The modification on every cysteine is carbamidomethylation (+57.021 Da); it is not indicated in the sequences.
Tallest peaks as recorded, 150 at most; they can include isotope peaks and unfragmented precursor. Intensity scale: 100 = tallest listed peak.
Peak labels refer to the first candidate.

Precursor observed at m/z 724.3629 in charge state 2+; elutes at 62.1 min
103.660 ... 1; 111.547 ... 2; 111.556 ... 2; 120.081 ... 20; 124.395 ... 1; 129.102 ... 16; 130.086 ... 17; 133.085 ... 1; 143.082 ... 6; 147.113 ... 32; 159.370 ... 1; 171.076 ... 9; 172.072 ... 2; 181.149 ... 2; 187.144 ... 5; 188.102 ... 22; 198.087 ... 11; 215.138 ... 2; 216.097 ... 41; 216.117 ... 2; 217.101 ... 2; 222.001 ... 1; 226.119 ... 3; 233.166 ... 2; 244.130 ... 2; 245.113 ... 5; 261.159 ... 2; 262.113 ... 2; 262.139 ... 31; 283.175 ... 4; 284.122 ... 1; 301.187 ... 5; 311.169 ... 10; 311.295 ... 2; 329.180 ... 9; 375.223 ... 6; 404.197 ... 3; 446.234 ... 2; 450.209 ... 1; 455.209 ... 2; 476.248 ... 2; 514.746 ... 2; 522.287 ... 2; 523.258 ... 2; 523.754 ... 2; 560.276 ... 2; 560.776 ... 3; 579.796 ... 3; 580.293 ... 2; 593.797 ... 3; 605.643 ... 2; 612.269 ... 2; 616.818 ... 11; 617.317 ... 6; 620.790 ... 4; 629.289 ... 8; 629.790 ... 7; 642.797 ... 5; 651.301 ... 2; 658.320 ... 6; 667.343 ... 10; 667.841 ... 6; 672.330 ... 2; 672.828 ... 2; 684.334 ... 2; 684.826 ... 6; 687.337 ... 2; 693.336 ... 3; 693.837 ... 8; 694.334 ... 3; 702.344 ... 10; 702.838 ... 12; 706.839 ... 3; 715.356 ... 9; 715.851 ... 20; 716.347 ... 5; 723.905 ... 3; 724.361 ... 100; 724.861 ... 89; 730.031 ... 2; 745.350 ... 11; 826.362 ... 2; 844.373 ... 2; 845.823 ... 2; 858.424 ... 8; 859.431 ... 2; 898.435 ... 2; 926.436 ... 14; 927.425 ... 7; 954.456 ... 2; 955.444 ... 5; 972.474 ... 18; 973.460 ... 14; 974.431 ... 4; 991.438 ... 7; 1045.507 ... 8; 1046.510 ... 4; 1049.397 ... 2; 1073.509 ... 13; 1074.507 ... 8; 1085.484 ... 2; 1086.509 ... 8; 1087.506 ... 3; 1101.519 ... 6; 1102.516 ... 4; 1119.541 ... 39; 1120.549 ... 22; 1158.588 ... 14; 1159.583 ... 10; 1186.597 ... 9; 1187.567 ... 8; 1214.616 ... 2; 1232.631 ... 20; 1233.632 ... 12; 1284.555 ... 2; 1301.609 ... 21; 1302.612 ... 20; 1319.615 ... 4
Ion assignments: none
First choice: no reliable match
Measured neutral mass: 1446.711 Da

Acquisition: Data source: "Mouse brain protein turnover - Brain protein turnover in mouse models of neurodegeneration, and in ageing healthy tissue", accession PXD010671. Sample: Mus musculus. Recorded for this sample: medium: heavy lysine (13C6-lysine) diet. Digested with trypsin. Instrument: Q Exactive, HCD.